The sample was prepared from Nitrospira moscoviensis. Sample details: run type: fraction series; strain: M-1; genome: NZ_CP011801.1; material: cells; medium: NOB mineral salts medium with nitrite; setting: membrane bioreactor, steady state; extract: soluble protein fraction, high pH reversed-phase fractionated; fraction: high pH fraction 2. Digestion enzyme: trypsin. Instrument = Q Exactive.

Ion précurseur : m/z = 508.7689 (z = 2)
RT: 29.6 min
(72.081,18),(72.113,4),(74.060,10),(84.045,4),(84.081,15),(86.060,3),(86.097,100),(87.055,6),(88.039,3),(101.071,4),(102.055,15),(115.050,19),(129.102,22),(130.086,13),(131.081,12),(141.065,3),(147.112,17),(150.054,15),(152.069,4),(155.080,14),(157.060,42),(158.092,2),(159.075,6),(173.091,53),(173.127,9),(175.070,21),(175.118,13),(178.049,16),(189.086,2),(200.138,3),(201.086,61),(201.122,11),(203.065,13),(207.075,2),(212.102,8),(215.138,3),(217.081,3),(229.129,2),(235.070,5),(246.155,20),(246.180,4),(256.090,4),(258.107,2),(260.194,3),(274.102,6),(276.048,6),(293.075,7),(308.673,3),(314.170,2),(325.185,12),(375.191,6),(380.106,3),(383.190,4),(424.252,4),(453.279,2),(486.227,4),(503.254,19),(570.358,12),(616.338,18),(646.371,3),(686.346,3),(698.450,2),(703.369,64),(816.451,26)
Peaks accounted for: 84.045 -> immonium E-H2O; 86.097 -> immonium L/I; 101.071 -> immonium Q; 102.055 -> immonium E; 158.092 -> y1-NH3; 173.091 -> a2; 173.127 -> internal-IS-CO; 175.118 -> y1; 201.086 -> b2; 201.122 -> internal-IS; 229.129 -> y2-NH3; 246.155 -> y2; 258.107 -> internal-QE; 308.673 -> y5 2+; 314.170 -> b3; 383.190 -> b4-H2O; 486.227 -> y4-NH3; 503.254 -> y4; 616.338 -> y5; 686.346 -> y6-NH3; 703.369 -> y6; 816.451 -> y7
Match: AEISLQEAR [99%]
Modified residues: none | Chemical formula: C42H73N13O16 | Theoretical neutral mass: 1015.5298 Da | Precursor error: -6.5 ppm | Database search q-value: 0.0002 | Source protein: Transcription termination/antitermination protein NusA (nusA, A0A0K2GIS2) | Residues: 73-81 | Organism: Nitrospira moscoviensis